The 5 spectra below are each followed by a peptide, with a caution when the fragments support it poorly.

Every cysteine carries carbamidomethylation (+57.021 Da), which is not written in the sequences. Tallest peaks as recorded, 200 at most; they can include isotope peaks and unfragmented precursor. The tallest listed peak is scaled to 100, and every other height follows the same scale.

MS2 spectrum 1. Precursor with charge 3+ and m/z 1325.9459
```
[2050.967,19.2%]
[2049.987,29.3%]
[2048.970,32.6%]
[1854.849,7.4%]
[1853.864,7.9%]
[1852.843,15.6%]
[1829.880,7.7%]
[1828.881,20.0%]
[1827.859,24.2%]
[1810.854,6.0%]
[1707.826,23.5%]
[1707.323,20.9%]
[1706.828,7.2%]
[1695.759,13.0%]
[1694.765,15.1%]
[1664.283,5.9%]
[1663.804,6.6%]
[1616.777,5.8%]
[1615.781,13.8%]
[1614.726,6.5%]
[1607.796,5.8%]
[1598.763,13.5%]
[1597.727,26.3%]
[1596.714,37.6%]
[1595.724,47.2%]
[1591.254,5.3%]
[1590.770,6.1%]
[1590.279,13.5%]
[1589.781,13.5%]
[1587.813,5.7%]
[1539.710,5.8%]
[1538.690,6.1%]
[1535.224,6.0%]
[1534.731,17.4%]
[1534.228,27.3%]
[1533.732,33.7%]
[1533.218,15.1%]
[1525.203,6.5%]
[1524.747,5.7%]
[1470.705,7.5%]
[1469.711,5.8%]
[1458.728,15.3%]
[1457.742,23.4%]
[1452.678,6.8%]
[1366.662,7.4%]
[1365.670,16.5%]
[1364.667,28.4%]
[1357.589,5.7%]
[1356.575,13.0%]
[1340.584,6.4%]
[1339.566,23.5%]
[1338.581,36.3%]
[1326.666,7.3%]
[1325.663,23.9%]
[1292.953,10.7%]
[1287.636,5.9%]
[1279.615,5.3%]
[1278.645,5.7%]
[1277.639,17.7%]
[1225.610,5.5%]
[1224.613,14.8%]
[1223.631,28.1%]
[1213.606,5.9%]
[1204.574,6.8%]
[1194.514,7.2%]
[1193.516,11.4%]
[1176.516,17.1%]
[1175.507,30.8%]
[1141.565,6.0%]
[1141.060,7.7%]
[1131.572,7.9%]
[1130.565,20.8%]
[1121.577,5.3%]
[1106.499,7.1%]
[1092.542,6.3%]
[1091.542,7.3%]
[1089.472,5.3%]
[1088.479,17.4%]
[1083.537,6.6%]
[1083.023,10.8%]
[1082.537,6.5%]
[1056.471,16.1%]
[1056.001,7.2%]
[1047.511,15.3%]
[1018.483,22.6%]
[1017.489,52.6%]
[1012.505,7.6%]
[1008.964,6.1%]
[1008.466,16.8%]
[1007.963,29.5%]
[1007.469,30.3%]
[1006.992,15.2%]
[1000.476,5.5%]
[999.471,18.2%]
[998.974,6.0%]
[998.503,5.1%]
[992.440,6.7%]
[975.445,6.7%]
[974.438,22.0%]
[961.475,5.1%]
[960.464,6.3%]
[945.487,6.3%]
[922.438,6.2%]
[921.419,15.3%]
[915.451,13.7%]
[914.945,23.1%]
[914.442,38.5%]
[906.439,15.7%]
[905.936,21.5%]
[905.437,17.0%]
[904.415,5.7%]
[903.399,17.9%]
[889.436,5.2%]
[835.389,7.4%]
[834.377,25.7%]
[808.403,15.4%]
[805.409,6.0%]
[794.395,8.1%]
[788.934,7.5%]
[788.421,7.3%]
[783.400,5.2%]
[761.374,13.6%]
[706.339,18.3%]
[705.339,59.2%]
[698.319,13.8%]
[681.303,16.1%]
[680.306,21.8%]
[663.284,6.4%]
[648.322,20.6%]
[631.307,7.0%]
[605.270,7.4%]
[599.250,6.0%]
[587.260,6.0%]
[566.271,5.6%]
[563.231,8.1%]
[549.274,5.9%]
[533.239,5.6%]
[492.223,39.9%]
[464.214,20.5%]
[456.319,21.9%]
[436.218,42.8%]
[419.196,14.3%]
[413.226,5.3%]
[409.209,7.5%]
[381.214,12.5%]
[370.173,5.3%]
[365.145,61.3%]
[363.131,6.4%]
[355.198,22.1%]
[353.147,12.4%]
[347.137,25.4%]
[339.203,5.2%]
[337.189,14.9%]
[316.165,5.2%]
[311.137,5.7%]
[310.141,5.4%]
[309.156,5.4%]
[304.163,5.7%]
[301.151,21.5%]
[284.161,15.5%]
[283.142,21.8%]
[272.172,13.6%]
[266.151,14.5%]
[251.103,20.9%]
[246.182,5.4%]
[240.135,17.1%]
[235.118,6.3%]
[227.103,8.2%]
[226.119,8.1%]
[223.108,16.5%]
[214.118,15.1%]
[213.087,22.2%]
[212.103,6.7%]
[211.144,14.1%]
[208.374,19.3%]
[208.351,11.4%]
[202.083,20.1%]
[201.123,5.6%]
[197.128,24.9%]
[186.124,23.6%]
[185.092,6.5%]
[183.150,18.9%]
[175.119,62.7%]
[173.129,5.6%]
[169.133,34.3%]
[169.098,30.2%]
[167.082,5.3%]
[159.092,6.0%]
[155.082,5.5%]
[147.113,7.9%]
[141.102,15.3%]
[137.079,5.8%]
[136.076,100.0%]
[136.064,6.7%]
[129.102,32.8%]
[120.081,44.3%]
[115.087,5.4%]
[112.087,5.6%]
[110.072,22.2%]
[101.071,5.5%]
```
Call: unassigned

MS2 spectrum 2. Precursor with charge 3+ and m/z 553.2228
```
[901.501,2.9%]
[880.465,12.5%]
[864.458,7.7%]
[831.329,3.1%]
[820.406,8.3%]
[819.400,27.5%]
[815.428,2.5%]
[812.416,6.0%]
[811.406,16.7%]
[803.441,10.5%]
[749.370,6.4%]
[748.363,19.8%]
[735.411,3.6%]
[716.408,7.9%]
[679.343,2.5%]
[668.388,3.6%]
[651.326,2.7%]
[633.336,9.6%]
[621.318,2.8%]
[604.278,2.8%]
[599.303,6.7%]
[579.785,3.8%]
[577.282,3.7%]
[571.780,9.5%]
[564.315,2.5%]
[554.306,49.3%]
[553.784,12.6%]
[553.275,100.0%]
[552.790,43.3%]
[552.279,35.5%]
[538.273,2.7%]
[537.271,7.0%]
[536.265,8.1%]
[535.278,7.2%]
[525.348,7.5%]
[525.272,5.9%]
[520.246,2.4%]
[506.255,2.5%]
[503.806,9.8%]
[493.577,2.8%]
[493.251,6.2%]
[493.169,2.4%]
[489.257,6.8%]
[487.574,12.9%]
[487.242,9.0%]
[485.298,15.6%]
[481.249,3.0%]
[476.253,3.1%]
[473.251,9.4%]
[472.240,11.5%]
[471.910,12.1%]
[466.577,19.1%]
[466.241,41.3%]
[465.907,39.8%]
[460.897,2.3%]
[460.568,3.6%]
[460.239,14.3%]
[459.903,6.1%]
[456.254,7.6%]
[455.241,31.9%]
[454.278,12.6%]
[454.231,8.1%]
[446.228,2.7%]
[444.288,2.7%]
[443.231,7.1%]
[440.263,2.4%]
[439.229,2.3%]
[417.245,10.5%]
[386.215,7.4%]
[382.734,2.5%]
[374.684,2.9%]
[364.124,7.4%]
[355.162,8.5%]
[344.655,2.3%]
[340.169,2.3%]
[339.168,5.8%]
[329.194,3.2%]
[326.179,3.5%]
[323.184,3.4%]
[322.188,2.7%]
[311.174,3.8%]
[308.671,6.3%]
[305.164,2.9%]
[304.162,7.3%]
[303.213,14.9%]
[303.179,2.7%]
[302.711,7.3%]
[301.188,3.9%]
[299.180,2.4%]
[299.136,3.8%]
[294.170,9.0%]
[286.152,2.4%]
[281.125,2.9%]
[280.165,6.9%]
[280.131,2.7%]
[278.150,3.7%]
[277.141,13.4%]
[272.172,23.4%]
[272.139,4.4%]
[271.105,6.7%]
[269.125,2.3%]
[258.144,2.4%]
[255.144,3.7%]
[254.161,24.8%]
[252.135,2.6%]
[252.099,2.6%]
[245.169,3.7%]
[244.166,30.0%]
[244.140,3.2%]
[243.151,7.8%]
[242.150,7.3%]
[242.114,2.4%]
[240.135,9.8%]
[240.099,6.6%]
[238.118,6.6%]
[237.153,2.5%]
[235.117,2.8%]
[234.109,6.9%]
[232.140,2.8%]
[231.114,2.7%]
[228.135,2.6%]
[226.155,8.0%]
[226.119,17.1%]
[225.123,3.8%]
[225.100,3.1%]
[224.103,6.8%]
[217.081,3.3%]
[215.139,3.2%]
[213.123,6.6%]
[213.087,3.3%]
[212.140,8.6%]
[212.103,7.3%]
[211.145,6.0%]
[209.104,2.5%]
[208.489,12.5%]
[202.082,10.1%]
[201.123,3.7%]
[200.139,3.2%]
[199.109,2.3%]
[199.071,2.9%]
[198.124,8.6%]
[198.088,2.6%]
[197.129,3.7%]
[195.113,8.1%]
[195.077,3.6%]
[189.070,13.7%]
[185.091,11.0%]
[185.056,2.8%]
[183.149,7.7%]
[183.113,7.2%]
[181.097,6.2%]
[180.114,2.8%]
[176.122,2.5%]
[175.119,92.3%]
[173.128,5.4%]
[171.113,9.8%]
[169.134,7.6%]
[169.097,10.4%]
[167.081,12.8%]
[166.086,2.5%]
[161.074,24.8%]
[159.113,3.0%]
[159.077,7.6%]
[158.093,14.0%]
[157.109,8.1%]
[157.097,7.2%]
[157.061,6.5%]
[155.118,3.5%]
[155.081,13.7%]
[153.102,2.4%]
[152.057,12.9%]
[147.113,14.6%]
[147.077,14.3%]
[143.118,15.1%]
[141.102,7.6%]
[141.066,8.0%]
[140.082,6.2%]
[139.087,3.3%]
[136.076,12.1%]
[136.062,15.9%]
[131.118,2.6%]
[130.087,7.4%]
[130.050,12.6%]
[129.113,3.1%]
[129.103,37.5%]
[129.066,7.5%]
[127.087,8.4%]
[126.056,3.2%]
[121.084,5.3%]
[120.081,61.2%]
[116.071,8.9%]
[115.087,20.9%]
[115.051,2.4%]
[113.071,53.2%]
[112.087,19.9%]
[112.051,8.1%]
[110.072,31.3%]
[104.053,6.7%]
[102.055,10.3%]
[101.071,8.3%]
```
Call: unassigned

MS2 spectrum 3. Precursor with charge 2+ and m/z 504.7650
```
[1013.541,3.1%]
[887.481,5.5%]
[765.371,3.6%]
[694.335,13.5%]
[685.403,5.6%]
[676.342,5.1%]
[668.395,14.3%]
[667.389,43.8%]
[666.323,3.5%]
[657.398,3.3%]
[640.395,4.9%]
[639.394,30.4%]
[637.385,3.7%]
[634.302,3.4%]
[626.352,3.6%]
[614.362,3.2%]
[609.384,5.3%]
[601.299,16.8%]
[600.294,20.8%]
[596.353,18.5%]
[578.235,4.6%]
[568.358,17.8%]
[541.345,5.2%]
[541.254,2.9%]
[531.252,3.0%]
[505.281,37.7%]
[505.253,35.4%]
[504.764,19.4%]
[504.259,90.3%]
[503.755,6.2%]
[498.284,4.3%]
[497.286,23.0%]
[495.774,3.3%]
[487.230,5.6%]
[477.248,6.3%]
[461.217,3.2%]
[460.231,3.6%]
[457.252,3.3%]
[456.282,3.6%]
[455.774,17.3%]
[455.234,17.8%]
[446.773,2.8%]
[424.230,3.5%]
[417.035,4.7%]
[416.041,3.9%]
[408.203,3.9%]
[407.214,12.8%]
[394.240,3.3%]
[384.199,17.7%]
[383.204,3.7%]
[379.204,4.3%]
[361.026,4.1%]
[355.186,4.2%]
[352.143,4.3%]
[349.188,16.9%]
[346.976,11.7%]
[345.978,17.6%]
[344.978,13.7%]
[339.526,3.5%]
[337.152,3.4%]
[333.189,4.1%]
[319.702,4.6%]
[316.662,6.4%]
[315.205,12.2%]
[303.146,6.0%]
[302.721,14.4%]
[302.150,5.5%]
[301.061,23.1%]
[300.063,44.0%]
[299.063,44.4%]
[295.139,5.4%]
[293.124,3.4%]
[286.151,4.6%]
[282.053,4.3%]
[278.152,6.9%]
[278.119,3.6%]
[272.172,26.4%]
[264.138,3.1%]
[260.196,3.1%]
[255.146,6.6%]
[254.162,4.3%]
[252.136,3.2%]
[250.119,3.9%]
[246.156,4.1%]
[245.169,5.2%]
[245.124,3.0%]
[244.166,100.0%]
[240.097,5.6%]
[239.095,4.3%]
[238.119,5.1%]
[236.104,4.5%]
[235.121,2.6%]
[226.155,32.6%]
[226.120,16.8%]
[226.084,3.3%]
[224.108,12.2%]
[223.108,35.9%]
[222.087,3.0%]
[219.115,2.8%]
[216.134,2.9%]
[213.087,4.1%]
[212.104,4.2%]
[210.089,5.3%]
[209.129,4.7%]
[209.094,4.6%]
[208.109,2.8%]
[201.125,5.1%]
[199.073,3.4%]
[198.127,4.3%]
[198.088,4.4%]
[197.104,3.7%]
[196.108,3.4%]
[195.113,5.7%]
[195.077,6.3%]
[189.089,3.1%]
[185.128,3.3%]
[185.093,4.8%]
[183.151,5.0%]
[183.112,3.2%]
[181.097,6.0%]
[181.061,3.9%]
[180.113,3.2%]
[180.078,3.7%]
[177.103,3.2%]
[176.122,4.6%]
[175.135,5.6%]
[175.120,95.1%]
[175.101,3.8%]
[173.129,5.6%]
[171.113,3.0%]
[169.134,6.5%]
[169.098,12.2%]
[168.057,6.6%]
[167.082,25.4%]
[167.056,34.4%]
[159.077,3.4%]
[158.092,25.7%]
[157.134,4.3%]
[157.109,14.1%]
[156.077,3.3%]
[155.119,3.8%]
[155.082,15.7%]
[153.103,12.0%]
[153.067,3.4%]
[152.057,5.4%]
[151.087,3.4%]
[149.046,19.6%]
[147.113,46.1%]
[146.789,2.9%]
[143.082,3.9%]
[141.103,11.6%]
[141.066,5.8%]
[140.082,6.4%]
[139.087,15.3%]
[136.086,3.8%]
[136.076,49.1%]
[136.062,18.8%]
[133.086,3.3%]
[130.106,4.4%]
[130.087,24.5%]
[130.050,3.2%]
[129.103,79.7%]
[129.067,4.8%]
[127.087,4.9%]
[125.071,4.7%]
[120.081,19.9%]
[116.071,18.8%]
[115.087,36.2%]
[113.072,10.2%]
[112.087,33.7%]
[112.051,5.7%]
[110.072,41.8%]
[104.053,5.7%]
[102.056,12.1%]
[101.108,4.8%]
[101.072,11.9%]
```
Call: RAS[+79.9663]SIVAPK - firm
PTMs: phosphorylation on S3
Molecular formula: C40H74N13O15P
Marked peaks: 101.108 [imm(K)], 112.087 [imm(R-NH3)], 129.103 [y1-H2O], 130.087 [y1-NH3], 130.106 [y1-H2O M+1], 147.113 [y1], 226.155 [y2-H2O], 244.166 [y2], 245.169 [y2 M+1], 315.205 [y3], 384.199 [b4-H3PO4], 455.774 [precursor-H3PO4++], 456.282 [precursor-H3PO4++ M+1], 495.774 [precursor-H2O++], 497.286 [b5-H3PO4], 498.284 [b5-H3PO4 M+1], 504.764 [precursor++], 578.235 [b5-NH3], 596.353 [b6-H3PO4], 667.389 [b7-H3PO4], 668.395 [b7-H3PO4 M+1], 676.342 [b6-H2O], 694.335 [b6], 765.371 [b7]

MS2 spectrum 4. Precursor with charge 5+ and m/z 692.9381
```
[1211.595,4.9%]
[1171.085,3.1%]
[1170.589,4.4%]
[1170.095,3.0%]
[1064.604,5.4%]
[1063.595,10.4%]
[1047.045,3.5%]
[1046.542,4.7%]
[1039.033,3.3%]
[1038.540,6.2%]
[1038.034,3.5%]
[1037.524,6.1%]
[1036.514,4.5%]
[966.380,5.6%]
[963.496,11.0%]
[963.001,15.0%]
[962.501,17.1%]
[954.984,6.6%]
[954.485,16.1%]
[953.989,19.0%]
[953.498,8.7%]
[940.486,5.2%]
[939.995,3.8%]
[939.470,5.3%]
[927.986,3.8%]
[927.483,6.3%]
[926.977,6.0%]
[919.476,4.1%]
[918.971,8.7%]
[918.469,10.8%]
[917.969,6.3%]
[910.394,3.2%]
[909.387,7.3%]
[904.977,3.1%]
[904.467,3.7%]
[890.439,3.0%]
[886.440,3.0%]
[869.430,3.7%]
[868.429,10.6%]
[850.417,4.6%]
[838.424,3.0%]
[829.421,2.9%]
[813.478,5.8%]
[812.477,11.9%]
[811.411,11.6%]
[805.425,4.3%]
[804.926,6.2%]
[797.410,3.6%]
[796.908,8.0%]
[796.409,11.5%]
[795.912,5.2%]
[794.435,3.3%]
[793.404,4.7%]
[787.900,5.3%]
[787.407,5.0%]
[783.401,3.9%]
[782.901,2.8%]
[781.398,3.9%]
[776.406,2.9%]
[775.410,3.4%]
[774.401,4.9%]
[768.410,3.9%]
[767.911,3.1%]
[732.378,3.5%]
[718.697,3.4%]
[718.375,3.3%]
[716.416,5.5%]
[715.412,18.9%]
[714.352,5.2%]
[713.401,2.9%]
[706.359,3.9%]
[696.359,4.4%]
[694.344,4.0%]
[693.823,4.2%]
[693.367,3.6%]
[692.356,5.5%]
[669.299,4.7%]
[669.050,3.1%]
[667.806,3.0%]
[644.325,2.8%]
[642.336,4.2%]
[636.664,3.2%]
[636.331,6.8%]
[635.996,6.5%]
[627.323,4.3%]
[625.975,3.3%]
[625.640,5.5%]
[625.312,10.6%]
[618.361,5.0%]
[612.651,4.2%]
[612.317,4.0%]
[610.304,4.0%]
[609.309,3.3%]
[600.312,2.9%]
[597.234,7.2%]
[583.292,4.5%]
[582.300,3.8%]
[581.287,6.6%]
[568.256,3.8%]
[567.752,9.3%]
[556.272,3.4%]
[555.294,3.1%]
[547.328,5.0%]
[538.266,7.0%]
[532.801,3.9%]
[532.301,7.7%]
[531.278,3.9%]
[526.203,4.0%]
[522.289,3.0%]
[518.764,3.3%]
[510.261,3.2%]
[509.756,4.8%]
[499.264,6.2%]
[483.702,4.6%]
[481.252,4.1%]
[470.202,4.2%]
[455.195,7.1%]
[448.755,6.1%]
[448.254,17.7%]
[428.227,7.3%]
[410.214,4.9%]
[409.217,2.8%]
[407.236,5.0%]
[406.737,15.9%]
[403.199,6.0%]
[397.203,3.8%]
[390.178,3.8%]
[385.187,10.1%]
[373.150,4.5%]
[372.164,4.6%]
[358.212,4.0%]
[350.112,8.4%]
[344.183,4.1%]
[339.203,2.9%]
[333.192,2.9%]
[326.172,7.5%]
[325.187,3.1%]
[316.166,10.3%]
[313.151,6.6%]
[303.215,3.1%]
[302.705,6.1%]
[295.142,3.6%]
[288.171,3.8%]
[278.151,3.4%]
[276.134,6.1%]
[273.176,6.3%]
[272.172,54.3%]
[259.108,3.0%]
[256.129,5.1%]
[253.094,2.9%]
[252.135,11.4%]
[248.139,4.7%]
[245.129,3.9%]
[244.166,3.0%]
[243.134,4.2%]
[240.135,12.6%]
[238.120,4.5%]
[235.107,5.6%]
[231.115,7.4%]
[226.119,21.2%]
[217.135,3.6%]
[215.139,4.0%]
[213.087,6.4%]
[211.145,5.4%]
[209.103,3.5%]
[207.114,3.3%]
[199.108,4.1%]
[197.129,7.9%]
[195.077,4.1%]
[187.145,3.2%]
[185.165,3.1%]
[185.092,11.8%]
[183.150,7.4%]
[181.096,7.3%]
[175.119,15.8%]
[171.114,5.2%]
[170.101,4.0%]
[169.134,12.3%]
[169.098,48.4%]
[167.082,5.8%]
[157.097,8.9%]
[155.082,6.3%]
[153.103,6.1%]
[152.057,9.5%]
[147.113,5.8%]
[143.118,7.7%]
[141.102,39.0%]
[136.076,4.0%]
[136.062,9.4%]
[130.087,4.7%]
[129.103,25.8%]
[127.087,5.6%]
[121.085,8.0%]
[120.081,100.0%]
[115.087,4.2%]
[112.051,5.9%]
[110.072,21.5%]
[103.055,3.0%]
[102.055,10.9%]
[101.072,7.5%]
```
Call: not identified

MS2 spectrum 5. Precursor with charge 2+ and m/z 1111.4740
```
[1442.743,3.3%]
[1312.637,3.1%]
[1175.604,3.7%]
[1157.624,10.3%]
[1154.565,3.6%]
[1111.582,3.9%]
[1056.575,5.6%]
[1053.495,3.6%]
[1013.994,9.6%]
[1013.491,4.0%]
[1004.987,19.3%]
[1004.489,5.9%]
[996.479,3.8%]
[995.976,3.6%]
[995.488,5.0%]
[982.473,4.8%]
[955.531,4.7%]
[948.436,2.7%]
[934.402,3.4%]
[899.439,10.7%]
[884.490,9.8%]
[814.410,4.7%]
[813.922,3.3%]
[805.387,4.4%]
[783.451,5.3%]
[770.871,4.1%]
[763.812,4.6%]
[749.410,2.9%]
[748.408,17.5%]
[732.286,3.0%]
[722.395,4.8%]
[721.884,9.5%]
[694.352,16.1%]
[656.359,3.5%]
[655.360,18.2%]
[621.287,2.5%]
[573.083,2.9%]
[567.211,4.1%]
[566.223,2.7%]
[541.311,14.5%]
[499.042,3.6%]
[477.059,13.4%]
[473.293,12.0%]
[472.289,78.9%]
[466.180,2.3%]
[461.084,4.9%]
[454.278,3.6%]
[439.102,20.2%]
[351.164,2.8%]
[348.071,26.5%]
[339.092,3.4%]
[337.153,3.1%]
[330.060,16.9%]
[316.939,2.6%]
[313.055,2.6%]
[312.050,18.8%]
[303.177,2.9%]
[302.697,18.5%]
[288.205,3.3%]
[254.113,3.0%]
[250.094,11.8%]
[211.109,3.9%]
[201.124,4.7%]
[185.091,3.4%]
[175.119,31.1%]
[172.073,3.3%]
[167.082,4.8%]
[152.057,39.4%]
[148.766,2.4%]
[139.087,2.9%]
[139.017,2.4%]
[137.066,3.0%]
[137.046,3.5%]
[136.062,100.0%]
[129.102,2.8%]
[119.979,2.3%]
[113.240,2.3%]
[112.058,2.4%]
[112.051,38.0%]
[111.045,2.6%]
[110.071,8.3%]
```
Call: EVGNDS[+79.9663]PSTTTATKNS[+79.9663]PSLR - firm
PTMs: phosphorylation on S6 and phosphorylation on S16
Molecular formula: C83H142N26O41P2
Marked peaks: 175.119 [y1], 201.124 [a2], 211.109 [b2-H2O], 288.205 [y2], 454.278 [y4-H2O], 472.289 [y4], 473.293 [y4 M+1], 541.311 [y5-H3PO4], 621.287 [y5-H2O], 655.360 [y6-H3PO4], 656.359 [y6-H3PO4 M+1], 721.884 [y14-H3PO4++], 722.395 [y14-H3PO4++ M+1], 770.871 [y14++], 783.451 [y7-H3PO4], 805.387 [y15-H3PO4++], 884.490 [y8-H3PO4], 948.436 [y18-H3PO4++], 955.531 [y9-H3PO4], 982.473 [y8], 1053.495 [y9], 1056.575 [y10-H3PO4], 1154.565 [y10], 1157.624 [y11-H3PO4], 1442.743 [y14-H3PO4]

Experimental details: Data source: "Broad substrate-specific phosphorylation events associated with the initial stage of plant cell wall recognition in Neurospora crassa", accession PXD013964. Sample source (organism): Neurospora crassa. Which instrument? Q Exactive.